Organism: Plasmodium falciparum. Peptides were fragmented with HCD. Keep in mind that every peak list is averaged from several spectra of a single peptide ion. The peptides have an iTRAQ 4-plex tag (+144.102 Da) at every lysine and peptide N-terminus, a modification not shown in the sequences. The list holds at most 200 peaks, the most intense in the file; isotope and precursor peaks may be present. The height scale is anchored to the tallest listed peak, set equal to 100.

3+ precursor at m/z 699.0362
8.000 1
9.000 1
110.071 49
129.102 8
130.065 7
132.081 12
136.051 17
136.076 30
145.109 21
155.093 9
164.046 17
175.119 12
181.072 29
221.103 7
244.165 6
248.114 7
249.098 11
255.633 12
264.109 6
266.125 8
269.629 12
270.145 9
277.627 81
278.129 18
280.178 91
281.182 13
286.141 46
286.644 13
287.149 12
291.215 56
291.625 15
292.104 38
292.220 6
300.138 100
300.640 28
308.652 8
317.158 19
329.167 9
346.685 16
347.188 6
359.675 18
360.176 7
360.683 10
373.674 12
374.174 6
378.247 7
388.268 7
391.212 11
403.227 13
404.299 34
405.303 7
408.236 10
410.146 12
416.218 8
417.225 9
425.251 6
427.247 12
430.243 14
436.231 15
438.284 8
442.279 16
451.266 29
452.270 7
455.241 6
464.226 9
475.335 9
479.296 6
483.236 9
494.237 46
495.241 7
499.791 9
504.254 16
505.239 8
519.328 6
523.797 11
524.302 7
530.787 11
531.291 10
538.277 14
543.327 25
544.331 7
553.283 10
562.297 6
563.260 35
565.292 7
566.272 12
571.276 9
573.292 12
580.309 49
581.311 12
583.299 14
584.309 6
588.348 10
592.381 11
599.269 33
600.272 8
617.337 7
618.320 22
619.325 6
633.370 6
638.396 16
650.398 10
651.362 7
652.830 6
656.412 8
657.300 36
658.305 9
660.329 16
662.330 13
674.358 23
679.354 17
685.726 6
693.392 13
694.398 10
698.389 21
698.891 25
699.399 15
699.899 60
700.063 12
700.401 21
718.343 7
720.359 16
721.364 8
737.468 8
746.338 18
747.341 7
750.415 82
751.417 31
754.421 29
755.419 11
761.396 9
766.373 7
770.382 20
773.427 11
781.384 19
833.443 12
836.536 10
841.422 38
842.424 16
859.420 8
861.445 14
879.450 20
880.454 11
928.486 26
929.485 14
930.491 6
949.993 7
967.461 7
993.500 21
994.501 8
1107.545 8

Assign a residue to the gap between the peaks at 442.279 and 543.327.
The spacing of 101.048 matches threonine (T), whose residue mass is 101.048.

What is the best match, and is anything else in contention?
YADYIAINVSSPNTPGLR
ID confidence: near certain, 99%

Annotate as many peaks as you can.
136.076 [imm(Y)], 145.109 [intact tag], 175.119 [y(1)], 280.178 [a(1)], 281.182 [a(1) M+1], 425.251 [y(4)-NH3], 442.279 [y(4)], 494.237 [b(3)], 495.241 [b(3) M+1], 543.327 [y(5)], 544.331 [y(5) M+1], 562.297 [y(11)-H2O++], 657.300 [b(4)], 658.305 [b(4) M+1], 754.421 [y(7)], 755.419 [y(7) M+1], 770.382 [b(5)], 841.422 [b(6)], 842.424 [b(6) M+1], 928.486 [y(9)], 929.485 [y(9) M+1], 930.491 [y(9) M+2]

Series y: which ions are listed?
y1, y4, y5, y7 and y9.

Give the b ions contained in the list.
b3, b4, b5 and b6.